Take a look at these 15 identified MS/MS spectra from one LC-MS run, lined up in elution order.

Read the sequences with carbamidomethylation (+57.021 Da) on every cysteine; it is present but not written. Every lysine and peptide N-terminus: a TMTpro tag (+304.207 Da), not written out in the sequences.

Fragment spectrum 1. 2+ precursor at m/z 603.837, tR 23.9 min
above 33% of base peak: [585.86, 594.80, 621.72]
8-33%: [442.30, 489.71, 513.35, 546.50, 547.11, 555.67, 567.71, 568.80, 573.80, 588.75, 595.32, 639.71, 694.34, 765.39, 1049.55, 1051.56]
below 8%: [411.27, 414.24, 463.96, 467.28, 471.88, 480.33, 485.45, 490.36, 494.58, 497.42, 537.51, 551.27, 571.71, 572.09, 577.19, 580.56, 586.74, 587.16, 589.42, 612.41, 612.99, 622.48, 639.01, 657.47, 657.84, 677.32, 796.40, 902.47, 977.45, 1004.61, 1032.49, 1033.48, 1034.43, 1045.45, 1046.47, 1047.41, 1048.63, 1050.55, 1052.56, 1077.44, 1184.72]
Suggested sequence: HAPGEHVR
Conf.: near certain, 98%
Intensity explained: 22%; Precursor neutral mass: 1205.659 Da
Assignments: 411.27 [y_3], 414.24 [a_1], 442.30 [b_1], 467.28 [b_6^2], 513.35 [b_2], 594.80 [prec-18^2], 694.34 [y_6], 765.39 [y_7], 796.40 [b_5], 1032.49 [b_7], 1033.48 [b_7 isotope]

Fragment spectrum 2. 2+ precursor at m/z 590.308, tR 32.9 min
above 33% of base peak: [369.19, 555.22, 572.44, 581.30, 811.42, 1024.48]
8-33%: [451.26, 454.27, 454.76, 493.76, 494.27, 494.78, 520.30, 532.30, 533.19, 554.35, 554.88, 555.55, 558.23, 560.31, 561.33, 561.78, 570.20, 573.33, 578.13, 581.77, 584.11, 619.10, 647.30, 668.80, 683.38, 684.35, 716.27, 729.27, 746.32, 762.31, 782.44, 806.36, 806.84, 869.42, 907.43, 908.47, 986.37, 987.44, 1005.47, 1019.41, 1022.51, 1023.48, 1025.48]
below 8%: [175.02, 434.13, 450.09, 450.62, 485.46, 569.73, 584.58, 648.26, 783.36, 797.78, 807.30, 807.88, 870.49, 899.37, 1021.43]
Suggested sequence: EVYDGHR
Conf.: very likely, 90%
Intensity explained: 31%; Precursor neutral mass: 1178.601 Da
Assignments: 175.02 [y_1], 369.19 [y_3], 434.13 [b_1], 581.30 [prec-18^2], 647.30 [y_5], 648.26 [y_5 isotope], 746.32 [y_6], 811.42 [b_4], 987.44 [b_6-18], 1005.47 [b_6]

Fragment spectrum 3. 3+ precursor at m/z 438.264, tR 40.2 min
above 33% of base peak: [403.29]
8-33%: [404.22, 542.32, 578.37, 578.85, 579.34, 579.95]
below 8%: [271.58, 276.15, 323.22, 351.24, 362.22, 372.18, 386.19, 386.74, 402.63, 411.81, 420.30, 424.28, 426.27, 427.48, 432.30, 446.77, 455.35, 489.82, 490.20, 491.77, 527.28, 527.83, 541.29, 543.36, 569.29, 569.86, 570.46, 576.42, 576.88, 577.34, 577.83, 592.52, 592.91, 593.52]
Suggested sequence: VPGGRPNVGR
Conf.: very likely, 90%
Intensity explained: 8%; Precursor neutral mass: 1311.770 Da
Assignments: 455.35 [y_9^2], 542.32 [y_5], 543.36 [y_5 isotope], 569.86 [b_9^2]

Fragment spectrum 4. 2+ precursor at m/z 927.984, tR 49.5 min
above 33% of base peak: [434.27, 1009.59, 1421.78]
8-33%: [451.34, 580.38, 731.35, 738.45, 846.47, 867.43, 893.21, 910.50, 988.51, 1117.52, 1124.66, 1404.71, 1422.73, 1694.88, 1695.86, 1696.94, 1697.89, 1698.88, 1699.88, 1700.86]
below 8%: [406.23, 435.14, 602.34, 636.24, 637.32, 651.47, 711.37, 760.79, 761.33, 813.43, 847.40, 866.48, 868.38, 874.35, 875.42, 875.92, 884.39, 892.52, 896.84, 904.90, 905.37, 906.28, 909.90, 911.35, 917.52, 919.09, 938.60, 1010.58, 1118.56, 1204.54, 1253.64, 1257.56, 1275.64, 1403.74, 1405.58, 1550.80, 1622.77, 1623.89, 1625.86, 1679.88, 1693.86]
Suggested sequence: EPAEDAAESAEK
Conf.: near certain, 99%
Intensity explained: 66%; Precursor neutral mass: 1853.953 Da
Assignments: 406.23 [a_1], 434.27 [b_1], 435.14 [b_1 isotope], 451.34 [y_1], 580.38 [y_2], 602.34 [b_3], 651.47 [y_3], 711.37 [y_11^2], 731.35 [b_4], 738.45 [y_4], 846.47 [b_5], 847.40 [b_5 isotope], 867.43 [y_5], 868.38 [y_5 isotope], 917.52 [b_6], 919.09 [prec-18^2], 938.60 [y_6], 988.51 [b_7], 1009.59 [y_7], 1010.58 [y_7 isotope], 1117.52 [b_8], 1118.56 [b_8 isotope], 1124.66 [y_8], 1204.54 [b_9], 1253.64 [y_9], 1257.56 [b_10-18], 1275.64 [b_10], 1403.74 [y_11-18], 1404.71 [b_11], 1405.58 [b_11 isotope], 1421.78 [y_11], 1422.73 [y_11 isotope]

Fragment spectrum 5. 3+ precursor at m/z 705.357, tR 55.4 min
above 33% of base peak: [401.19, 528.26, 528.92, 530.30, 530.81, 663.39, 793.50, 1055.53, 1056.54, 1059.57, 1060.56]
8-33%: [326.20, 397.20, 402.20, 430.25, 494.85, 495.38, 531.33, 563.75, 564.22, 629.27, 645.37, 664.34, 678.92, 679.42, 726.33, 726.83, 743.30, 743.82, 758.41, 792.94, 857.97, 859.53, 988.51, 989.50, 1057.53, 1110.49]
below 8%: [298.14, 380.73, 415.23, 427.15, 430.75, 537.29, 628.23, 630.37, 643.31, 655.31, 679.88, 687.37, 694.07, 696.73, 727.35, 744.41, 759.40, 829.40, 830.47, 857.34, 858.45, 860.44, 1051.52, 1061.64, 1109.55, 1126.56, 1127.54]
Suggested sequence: AESAPVEAPEAEVEPER
Conf.: near certain, 99%
Intensity explained: 65%; Precursor neutral mass: 2113.049 Da
Assignments: 401.19 [y_3], 402.20 [y_3 isotope], 415.23 [y_7^2], 430.25 [b_6^2], 494.85 [b_7^2], 528.26 [y_9^2], 530.30 [y_4], 563.75 [y_10^2], 628.23 [y_11^2], 629.27 [y_5], 630.37 [y_5 isotope], 643.31 [b_10^2], 645.37 [b_4-18], 663.39 [b_4], 664.34 [b_4 isotope], 678.92 [b_11^2], 726.83 [y_13^2], 743.82 [b_12^2], 758.41 [y_6], 759.40 [y_6 isotope], 792.94 [b_13^2], 829.40 [y_7], 859.53 [b_6], 860.44 [b_6 isotope], 988.51 [b_7], 989.50 [b_7 isotope], 1055.53 [y_9], 1056.54 [y_9 isotope], 1059.57 [b_8], 1060.56 [b_8 isotope], 1109.55 [y_10-17], 1126.56 [y_10]

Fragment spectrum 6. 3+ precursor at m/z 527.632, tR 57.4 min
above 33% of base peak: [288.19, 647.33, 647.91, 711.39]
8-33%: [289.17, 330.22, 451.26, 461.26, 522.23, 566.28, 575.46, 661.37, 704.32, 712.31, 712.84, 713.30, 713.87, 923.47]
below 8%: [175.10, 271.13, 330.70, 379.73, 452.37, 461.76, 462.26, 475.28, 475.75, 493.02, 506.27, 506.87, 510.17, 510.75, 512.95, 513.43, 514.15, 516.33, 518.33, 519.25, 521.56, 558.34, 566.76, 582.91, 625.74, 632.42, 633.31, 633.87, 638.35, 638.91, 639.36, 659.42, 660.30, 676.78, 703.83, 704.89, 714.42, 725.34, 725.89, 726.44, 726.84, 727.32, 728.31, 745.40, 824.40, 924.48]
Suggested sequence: RNFNINTELR
Conf.: near certain, 99%
Intensity explained: 26%; Precursor neutral mass: 1579.874 Da
Assignments: 175.10 [y_1], 288.19 [y_2], 461.26 [b_1], 475.28 [b_5^2], 518.33 [y_4], 558.34 [b_2-17], 575.46 [b_2], 582.91 [b_7^2], 632.42 [y_5], 647.33 [b_8^2], 704.32 [b_3-18 or b_9^2], 745.40 [y_6]

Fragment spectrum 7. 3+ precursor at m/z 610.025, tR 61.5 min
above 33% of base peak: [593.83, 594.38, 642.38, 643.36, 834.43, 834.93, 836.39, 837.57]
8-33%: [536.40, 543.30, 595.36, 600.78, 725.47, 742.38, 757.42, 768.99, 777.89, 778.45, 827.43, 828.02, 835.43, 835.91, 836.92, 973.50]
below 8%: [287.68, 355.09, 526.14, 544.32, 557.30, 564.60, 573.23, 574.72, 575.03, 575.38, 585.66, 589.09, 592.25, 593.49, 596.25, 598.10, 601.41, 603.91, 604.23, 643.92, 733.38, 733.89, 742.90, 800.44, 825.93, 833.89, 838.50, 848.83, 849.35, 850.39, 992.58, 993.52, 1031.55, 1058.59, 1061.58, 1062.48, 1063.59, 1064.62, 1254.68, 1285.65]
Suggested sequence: IRPAISEDVPTAVR
Conf.: near certain, 99%
Intensity explained: 36%; Precursor neutral mass: 1827.053 Da
Assignments: 287.68 [b_2^2], 536.40 [b_7^2], 543.30 [y_5], 544.32 [y_5 isotope], 593.83 [b_8^2], 642.38 [y_6], 725.47 [b_4-17], 742.38 [b_4 or b_11^2], 757.42 [y_7], 768.99 [b_12-18^2], 777.89 [b_12^2], 827.43 [b_13^2], 973.50 [y_9], 1254.68 [y_12], 1285.65 [b_9]

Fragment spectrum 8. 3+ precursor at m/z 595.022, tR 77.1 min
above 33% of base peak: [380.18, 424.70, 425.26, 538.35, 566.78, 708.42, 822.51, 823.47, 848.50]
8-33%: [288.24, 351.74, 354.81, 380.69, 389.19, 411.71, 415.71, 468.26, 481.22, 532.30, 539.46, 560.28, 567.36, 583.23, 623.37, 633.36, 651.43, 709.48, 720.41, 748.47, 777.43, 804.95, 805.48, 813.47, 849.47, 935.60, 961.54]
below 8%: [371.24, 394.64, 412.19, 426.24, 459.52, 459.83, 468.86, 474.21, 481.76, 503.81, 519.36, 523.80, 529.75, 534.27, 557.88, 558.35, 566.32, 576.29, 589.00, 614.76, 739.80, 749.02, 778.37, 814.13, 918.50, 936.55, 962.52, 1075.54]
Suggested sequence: TLGGSGAINGLIHLR
Conf.: near certain, 99%
Intensity explained: 75%; Precursor neutral mass: 1782.044 Da
Assignments: 288.24 [y_2], 354.81 [y_6^2], 389.19 [b_6^2], 411.71 [y_7^2], 415.71 [b_7-18^2], 424.70 [b_7^2], 425.26 [y_3], 426.24 [y_3 isotope], 468.26 [y_8^2], 481.22 [b_8^2], 503.81 [y_9^2], 519.36 [b_2], 532.30 [y_10^2], 538.35 [y_4], 539.46 [y_4 isotope], 557.88 [b_10-18^2], 566.78 [b_10^2], 576.29 [b_3], 623.37 [b_11^2], 633.36 [b_4], 651.43 [y_5], 708.42 [y_6], 709.48 [y_6 isotope], 720.41 [b_5], 748.47 [b_13^2], 777.43 [b_6], 778.37 [b_6 isotope], 804.95 [b_14^2], 822.51 [y_7], 823.47 [y_7 isotope], 848.50 [b_7], 849.47 [b_7 isotope], 935.60 [y_8], 936.55 [y_8 isotope], 961.54 [b_8], 962.52 [b_8 isotope], 1075.54 [b_9]

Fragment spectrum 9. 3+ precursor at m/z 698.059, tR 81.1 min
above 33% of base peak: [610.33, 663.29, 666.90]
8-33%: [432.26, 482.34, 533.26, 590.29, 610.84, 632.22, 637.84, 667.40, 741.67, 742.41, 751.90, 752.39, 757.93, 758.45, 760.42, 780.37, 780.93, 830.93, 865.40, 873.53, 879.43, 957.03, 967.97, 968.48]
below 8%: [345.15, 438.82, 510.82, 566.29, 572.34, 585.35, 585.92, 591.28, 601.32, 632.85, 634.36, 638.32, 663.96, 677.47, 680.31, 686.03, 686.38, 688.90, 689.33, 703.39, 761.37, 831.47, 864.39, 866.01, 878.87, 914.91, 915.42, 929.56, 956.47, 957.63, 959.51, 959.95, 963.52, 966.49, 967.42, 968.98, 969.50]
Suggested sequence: ETVTEVGQALGIGTSVAR
Conf.: very likely, 90%
Intensity explained: 40%; Precursor neutral mass: 2091.155 Da
Assignments: 345.15 [y_3], 432.26 [y_4], 533.26 [y_5], 572.34 [y_6-18], 590.29 [y_6], 591.28 [y_6 isotope], 610.33 [b_9^2], 634.36 [b_3], 666.90 [b_10^2], 703.39 [y_7], 742.41 [y_8-18], 751.90 [b_12^2], 760.42 [y_8], 761.37 [y_8 isotope], 780.37 [b_13^2], 830.93 [b_14^2], 864.39 [b_5], 873.53 [y_9], 959.51 [b_17^2], 963.52 [b_6]

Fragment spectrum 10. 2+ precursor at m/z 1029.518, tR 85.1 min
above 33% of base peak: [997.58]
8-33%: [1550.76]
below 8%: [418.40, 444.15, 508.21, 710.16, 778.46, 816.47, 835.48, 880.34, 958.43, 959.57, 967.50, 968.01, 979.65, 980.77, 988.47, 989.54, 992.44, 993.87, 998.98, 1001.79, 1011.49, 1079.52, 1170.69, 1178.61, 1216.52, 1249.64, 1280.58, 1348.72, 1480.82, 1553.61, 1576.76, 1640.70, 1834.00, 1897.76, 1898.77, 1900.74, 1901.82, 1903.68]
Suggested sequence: LSGSEGPFVAVSDWM[Oxidation]R
Conf.: near certain, 99%
Intensity explained: 21%; Precursor neutral mass: 2057.021 Da
Assignments: 508.21 [y_3], 778.46 [b_5], 880.34 [y_7], 1079.52 [b_8], 1178.61 [b_9], 1249.64 [b_10], 1280.58 [y_11], 1348.72 [b_11], 1550.76 [b_13], 1553.61 [y_14], 1640.70 [y_15]

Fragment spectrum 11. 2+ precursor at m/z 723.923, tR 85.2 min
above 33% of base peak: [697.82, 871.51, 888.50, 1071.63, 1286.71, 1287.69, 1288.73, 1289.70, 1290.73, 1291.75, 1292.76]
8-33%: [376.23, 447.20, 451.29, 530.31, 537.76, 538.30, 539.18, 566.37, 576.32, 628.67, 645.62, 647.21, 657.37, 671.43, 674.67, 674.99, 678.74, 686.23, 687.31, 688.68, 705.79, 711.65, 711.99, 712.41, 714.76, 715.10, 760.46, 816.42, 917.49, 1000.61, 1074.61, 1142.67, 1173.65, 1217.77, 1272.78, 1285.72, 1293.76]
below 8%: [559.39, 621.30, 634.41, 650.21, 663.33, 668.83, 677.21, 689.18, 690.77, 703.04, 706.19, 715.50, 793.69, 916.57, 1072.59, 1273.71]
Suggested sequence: AAEALQWVVR
Conf.: near certain, 99%
Intensity explained: 25%; Precursor neutral mass: 1445.831 Da
Assignments: 376.23 [b_1], 447.20 [b_2], 559.39 [y_4], 576.32 [b_3], 687.31 [y_5], 715.10 [prec-18^2], 760.46 [b_5], 871.51 [y_7], 888.50 [b_6], 1000.61 [y_8], 1071.63 [y_9], 1072.59 [y_9 isotope], 1074.61 [b_7], 1173.65 [b_8], 1272.78 [b_9], 1273.71 [b_9 isotope]

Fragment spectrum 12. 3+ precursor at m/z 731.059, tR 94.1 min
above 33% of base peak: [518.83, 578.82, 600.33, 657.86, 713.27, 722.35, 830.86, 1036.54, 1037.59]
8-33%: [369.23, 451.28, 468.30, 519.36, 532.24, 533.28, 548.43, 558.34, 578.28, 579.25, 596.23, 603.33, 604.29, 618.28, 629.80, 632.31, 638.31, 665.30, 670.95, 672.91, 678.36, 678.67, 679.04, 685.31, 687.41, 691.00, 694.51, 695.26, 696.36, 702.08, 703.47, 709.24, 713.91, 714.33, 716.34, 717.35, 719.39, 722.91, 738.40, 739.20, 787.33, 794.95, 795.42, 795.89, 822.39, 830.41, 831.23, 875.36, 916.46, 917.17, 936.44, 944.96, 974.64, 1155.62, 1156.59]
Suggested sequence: LAM[Oxidation]GELTPAAEALADLER
Conf.: very likely, 90%
Intensity explained: 26%; Precursor neutral mass: 2190.155 Da
Assignments: 532.24 [y_4], 578.28 [y_11^2], 603.33 [y_5], 604.29 [y_5 isotope], 618.28 [b_3-18], 638.31 [b_10^2], 685.31 [y_13^2], 716.34 [y_6], 738.40 [b_12^2], 787.33 [y_7], 794.95 [b_13^2], 822.39 [b_5], 830.86 [b_14^2], 916.46 [y_8], 1036.54 [b_7], 1155.62 [y_11], 1156.59 [y_11 isotope]

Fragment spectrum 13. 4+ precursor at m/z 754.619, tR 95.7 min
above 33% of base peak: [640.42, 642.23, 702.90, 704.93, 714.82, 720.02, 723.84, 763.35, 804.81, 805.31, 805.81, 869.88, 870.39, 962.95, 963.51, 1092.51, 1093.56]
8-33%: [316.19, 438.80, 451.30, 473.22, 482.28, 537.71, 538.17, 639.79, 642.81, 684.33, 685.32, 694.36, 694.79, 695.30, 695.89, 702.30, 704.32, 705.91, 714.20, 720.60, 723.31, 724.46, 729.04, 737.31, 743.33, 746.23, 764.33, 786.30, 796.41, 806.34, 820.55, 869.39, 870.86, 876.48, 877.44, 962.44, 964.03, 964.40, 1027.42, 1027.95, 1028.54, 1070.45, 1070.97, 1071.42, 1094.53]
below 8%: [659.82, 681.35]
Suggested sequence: VDEDLSEWEYGAYEGLTTVEIHR
Conf.: very likely, 90%
Intensity explained: 37%; Precursor neutral mass: 3014.447 Da
Assignments: 642.23 [y_16^3], 659.82 [y_11^2], 694.79 [y_12^2], 723.84 [y_13^2], 763.35 [b_4], 764.33 [b_4 isotope], 804.81 [y_14^2], 869.88 [y_15^2], 876.48 [b_5], 877.44 [b_5 isotope], 962.95 [y_16^2], 963.51 [b_6], 1027.42 [y_17^2], 1070.97 [y_18^2], 1092.51 [b_7]

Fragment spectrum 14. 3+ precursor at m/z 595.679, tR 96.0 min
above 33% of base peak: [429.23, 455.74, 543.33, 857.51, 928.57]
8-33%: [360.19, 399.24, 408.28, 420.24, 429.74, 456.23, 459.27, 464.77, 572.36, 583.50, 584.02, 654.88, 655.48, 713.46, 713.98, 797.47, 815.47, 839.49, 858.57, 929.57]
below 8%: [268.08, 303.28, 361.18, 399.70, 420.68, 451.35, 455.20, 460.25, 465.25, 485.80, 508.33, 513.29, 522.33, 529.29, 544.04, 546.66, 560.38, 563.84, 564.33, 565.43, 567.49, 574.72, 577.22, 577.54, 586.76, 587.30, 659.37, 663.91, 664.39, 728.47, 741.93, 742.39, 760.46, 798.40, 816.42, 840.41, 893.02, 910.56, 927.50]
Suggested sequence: FLYSLPTSLVGQR
Conf.: near certain, 99%
Intensity explained: 56%; Precursor neutral mass: 1784.015 Da
Assignments: 303.28 [y_2], 360.19 [y_3], 361.18 [y_3 isotope], 408.28 [b_4^2], 420.24 [y_8-18^2], 429.23 [y_8^2], 459.27 [y_4], 460.25 [y_4 isotope], 464.77 [b_5^2], 485.80 [y_9^2], 513.29 [b_6^2], 529.29 [y_10^2], 563.84 [b_7^2], 565.43 [b_2], 572.36 [y_5], 654.88 [b_9-18^2], 659.37 [y_6], 663.91 [b_9^2], 713.46 [b_10^2], 728.47 [b_3], 741.93 [b_11^2], 760.46 [y_7], 815.47 [b_4], 816.42 [b_4 isotope], 839.49 [y_8-18], 840.41 [y_8-18 isotope], 857.51 [y_8], 858.57 [y_8 isotope], 910.56 [b_5-18], 928.57 [b_5], 929.57 [b_5 isotope]

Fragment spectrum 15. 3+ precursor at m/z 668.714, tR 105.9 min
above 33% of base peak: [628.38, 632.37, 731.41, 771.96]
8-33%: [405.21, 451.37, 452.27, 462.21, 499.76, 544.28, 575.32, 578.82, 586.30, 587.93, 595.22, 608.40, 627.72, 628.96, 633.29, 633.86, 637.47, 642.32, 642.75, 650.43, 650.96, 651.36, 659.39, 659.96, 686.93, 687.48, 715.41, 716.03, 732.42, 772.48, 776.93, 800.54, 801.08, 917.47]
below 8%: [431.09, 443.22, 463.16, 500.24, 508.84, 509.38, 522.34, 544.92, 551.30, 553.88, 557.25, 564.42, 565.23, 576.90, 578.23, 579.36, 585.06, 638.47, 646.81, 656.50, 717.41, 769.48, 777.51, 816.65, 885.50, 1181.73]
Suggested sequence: EAVLVSLASVVGIGDDR
Conf.: near certain, 99%
Intensity explained: 56%; Precursor neutral mass: 2003.120 Da
Assignments: 405.21 [y_3], 462.21 [y_4], 463.16 [y_4 isotope], 544.28 [b_8^2], 551.30 [y_11^2], 557.25 [y_5-18], 575.32 [y_5], 587.93 [b_9^2], 595.22 [y_12^2], 628.38 [b_10-18^2], 632.37 [y_6], 633.29 [y_6 isotope], 637.47 [b_10^2], 686.93 [b_11^2], 715.41 [b_12^2], 717.41 [b_4], 731.41 [y_7], 732.42 [y_7 isotope], 771.96 [b_13^2], 776.93 [y_16-18^2], 800.54 [b_14^2], 816.65 [b_5], 885.50 [b_6-18], 917.47 [y_9]

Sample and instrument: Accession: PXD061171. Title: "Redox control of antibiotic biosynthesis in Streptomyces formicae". Source organism: Streptomyces formicae. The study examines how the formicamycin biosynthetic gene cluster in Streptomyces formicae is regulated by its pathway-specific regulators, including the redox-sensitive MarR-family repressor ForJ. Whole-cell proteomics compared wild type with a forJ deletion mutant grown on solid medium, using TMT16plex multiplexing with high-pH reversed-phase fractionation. Experimental condition: material: whole-cell biomass; medium: SFM agar; time: 5 days growth. The digest was prepared with trypsin. Mass spectrometer: Orbitrap Eclipse. Fragmentation method: CID. MS2 resolution: low (0.5 m/z tolerance).